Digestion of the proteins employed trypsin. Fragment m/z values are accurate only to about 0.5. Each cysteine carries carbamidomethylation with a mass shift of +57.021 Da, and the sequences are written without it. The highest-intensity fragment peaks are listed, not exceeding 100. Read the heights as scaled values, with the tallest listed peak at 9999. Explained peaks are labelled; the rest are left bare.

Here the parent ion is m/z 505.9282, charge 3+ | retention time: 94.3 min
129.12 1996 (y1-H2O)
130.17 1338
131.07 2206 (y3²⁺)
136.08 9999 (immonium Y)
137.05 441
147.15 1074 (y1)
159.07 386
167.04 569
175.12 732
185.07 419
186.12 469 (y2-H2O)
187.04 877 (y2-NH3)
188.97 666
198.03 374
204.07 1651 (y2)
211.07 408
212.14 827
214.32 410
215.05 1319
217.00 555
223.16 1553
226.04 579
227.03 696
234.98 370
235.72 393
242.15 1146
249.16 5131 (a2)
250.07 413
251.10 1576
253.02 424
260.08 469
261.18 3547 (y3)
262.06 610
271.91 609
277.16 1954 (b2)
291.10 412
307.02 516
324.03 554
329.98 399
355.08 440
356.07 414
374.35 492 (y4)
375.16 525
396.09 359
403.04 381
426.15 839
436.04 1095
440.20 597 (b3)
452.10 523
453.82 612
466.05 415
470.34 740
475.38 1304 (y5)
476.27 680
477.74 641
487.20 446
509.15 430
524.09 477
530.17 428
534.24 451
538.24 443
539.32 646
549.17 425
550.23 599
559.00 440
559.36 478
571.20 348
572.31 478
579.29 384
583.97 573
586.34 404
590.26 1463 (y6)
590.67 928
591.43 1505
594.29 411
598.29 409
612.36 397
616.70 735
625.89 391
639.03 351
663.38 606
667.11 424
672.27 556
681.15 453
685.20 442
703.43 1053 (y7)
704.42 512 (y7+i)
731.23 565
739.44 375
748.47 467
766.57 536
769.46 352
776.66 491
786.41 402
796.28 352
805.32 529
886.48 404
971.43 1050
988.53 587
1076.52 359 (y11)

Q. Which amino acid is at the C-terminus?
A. Lysine (K).

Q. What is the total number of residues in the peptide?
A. A total of 14 residues.

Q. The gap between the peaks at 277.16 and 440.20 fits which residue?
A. The match is tyrosine (Y): gap 163.04, residue mass 163.06.

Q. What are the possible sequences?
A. YLYSGQTLDTLGGK - secure, 99%

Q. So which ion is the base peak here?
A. m/z 136.08 is labelled immonium Y, which refers to the immonium ion of tyrosine.

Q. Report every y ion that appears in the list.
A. y1, y2, y3, y4, y5, y6, y7 and y11.

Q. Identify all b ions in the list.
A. b2 and b3.

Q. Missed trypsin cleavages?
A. No missed sites.